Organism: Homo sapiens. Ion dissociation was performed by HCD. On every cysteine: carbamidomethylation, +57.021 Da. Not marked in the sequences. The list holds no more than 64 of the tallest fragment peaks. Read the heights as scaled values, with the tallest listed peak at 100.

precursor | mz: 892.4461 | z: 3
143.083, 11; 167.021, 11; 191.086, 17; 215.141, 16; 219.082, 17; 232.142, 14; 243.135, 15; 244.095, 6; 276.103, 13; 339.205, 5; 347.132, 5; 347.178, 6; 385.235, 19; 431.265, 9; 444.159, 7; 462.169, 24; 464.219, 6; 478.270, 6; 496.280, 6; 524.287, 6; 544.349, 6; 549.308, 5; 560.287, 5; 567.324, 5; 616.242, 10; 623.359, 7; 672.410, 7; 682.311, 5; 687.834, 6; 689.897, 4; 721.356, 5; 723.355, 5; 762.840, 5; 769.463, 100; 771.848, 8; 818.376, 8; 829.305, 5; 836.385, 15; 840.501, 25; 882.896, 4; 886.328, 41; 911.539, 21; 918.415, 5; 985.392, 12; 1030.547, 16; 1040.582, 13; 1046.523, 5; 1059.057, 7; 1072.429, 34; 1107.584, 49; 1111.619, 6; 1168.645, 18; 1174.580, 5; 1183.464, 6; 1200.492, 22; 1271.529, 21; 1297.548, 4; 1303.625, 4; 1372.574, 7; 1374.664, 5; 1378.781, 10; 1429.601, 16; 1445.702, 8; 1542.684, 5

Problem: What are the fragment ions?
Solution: y4 at 431.265, y5 +L at 544.349, y7 +GA at 672.410, y8 +P at 769.463, y8²⁺ at 385.235, y9 +A at 840.501, y10 +A at 911.539, y11 +E at 1040.582, y12 +A at 1111.619, y13 +G at 1168.645, y15 +PL at 1378.781, y15²⁺ at 689.897, y21²⁺ at 1030.547, y22²⁺ +G at 1059.057, y23²⁺ +P at 1107.584, b2 +SM at 219.082, b3 +G at 276.103, b5 +AD at 462.169, b7 +PG at 616.242, b13 at 1297.548, b17²⁺ at 818.376, b18²⁺ +E at 882.896, b19²⁺ +A at 918.415, b5-H2O at 444.159, a2 at 191.086, int AA at 143.083, int GAD at 244.095, int PLGA at 339.205, int PGPPD at 464.219, int PGALGQ at 524.287, int PPDEKD at 682.311

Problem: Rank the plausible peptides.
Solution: SMGADPGPPDEKDPLGAEAAPGALGQVK (prob. 99%)